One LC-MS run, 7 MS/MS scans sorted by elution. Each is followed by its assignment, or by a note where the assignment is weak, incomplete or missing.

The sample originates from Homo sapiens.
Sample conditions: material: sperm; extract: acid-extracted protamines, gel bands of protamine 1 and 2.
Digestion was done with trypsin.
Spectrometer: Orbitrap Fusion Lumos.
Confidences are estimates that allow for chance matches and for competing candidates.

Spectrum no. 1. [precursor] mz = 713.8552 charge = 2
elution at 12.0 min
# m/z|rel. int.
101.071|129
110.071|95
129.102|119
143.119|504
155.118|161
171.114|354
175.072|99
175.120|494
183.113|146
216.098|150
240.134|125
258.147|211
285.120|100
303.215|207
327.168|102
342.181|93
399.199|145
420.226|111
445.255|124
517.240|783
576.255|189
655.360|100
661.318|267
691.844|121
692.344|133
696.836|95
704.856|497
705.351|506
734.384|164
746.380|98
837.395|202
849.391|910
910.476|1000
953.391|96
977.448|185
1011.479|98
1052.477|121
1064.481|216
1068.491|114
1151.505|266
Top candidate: ASSRDPTGPAAGPSR
Certainty: 0.80
Peak assignments: {"175.120": "y1", "240.134": "internal PAA", "327.168": "internal TGPA", "342.181": "y3-NH3", "399.199": "y4-NH3", "517.240": "b5", "655.360": "y7", "704.856": "precursor-H2O++", "705.351": "precursor-NH3++", "910.476": "y10", "1011.479": "b11", "1068.491": "b12"}

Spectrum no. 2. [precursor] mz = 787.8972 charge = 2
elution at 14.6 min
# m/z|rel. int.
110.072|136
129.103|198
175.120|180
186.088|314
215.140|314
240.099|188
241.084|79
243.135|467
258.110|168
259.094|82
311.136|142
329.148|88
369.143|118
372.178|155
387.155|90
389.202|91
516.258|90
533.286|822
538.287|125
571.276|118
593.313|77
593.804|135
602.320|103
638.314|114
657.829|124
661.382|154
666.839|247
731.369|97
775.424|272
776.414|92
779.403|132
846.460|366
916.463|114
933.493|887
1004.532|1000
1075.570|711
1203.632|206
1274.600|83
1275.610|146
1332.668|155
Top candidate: LEEQAASANKPNFR
Certainty: 0.99
Molecular formula: C67H107N21O23 | Share of listed intensity explained: 88% | Cleavage: one end was not made by the enzyme
Peak assignments: {"175.120": "y1", "186.088": "internal AN", "215.140": "a2", "240.099": "internal EQ-H2O", "241.084": "internal EE-H2O", "243.135": "b2", "258.110": "internal EQ", "259.094": "internal EE", "311.136": "internal EQA-H2O", "329.148": "internal EQA", "369.143": "internal EEQ-H2O", "372.178": "b3", "387.155": "internal EEQ", "516.258": "y4-NH3", "533.286": "y4", "538.287": "y10++", "571.276": "b5", "593.313": "y11-H2O++", "593.804": "y11-NH3++", "602.320": "y11++", "657.829": "y12-H2O++", "661.382": "y5", "666.839": "y12++", "775.424": "y6", "846.460": "y7", "916.463": "y8-NH3", "933.493": "y8", "1004.532": "y9", "1075.570": "y10", "1203.632": "y11", "1332.668": "y12"}

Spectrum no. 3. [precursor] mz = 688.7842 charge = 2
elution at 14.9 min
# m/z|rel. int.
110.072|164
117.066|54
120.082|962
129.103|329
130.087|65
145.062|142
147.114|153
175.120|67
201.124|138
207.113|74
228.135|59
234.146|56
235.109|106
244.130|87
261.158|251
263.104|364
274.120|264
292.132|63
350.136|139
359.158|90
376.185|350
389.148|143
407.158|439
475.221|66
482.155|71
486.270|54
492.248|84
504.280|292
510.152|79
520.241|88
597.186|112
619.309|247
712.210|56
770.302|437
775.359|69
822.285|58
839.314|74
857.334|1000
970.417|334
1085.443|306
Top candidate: GSFDISC[+47.9847]DKDNK
Certainty: 0.90
Molecular formula: C54H85N15O25S | Share of listed intensity explained: 90%
Peak assignments: {"117.066": "a2", "120.082": "immonium F", "129.103": "y1-H2O", "130.087": "y1-NH3", "145.062": "b2", "147.114": "y1", "201.124": "internal IS", "207.113": "internal SF-CO", "235.109": "internal SF", "244.130": "y2-NH3", "261.158": "y2", "263.104": "internal FD", "274.120": "b3-H2O", "292.132": "b3", "350.136": "internal SFD", "359.158": "y3-NH3", "376.185": "y3", "389.148": "b4-H2O", "407.158": "b4", "482.155": "internal SC[+47.9847]DK", "486.270": "y4-H2O", "492.248": "a5", "504.280": "y4", "510.152": "internal C[+47.9847]DKD", "520.241": "b5", "619.309": "y5", "770.302": "y6", "857.334": "y7", "970.417": "y8", "1085.443": "y9"}

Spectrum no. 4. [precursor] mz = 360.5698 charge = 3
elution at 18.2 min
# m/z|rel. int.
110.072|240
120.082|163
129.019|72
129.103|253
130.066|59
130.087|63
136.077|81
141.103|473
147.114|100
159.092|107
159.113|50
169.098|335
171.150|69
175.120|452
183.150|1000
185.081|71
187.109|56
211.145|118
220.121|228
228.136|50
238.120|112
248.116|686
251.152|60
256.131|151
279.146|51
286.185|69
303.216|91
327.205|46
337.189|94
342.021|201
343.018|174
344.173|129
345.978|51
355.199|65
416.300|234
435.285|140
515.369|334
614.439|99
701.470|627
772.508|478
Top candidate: PIPASVVLKR
Certainty: 0.99
Molecular formula: C50H90N14O12 | Share of listed intensity explained: 61%
Peak assignments: {"141.103": "internal PA-CO", "159.113": "internal SV-CO", "169.098": "internal PA", "175.120": "y1", "183.150": "a2", "187.109": "internal SV", "211.145": "b2", "238.120": "internal PAS-H2O", "256.131": "internal PAS", "303.216": "y2", "355.199": "internal PASV", "416.300": "y3", "435.285": "y8++", "515.369": "y4", "614.439": "y5", "701.470": "y6", "772.508": "y7"}

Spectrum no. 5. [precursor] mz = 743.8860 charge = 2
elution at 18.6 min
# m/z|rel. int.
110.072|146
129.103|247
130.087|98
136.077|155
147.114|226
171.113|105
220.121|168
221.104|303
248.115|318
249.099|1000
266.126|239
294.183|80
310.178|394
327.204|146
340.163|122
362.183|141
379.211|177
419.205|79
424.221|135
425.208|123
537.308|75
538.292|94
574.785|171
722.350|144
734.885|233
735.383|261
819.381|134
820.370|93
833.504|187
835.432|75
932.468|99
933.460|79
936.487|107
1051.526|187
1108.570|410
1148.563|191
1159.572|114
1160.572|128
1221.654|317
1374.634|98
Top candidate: QHLGGSQQLLN[+0.9840]YK
Certainty: 0.50
Runners-up: QHLGGSQQ[+0.9840]LLNYK (prob. 0.25); QHLGGSQ[+0.9840]QLLNYK (prob. 0.20)
Localization is not certain.
Peak assignments (first sequence): {"110.072": "immonium H", "129.103": "y1-H2O", "130.087": "y1-NH3", "136.077": "immonium Y", "147.114": "y1", "171.113": "internal LG", "248.115": "b2-H2O", "249.099": "b2-NH3", "266.126": "b2", "310.178": "y2", "362.183": "b3-NH3", "379.211": "b3", "419.205": "b4-NH3", "425.208": "y3", "538.292": "y4", "734.885": "precursor-H2O++", "735.383": "precursor-NH3++", "819.381": "b8-NH3", "932.468": "b9-NH3", "1108.570": "y10", "1160.572": "b11-NH3", "1221.654": "y11"}

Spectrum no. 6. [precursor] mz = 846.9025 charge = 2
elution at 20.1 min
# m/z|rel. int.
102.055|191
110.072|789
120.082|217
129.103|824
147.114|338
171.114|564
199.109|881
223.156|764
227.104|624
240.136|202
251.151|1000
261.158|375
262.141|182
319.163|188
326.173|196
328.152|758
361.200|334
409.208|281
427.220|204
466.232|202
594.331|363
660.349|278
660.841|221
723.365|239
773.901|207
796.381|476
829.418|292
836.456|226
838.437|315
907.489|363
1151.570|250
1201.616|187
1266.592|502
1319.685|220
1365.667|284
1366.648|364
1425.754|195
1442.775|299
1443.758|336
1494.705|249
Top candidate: TPEVDDEALEKFD[+57.0215]K
Certainty: 0.55
Runners-up: TPEVDDEALEK[+57.0215]FDK (prob. 0.20)
Localization is not certain.
Peak assignments (first sequence): {"102.055": "immonium E", "120.082": "immonium F", "129.103": "y1-H2O", "147.114": "y1", "171.114": "a2", "199.109": "b2", "227.104": "internal PE", "319.163": "y2", "326.173": "internal PEV", "328.152": "b3", "409.208": "b4-H2O", "427.220": "b4", "466.232": "y3", "594.331": "y4", "723.365": "y5", "796.381": "y13++", "836.456": "y6", "907.489": "y7", "1151.570": "y9", "1266.592": "y10", "1365.667": "y11", "1494.705": "y12"}

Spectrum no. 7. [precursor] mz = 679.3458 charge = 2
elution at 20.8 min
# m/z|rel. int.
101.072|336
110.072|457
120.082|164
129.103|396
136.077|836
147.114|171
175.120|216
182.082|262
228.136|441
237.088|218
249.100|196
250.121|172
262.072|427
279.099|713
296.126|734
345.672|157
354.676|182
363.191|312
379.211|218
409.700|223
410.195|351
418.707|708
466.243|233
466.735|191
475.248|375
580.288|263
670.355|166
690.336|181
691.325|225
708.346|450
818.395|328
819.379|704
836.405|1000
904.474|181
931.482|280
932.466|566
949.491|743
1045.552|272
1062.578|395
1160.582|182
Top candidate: QHLGGSQQLLNY
Certainty: 0.99
Molecular formula: C59H92N18O19 | Share of listed intensity explained: 82% | Cleavage: one end was not made by the enzyme
Peak assignments: {"101.072": "a1", "110.072": "immonium H", "136.077": "immonium Y", "182.082": "y1", "228.136": "internal LN", "249.100": "b2-NH3", "279.099": "y2-NH3", "296.126": "y2", "345.672": "b7-H2O++", "354.676": "b7++", "379.211": "b3", "409.700": "b8-H2O++", "410.195": "b8-NH3++", "418.707": "b8++", "466.243": "b9-H2O++", "466.735": "b9-NH3++", "475.248": "b9++", "580.288": "b6", "690.336": "b7-H2O", "691.325": "b7-NH3", "708.346": "b7", "818.395": "b8-H2O", "819.379": "b8-NH3", "836.405": "b8", "931.482": "b9-H2O", "932.466": "b9-NH3", "949.491": "b9", "1045.552": "b10-NH3", "1062.578": "b10"}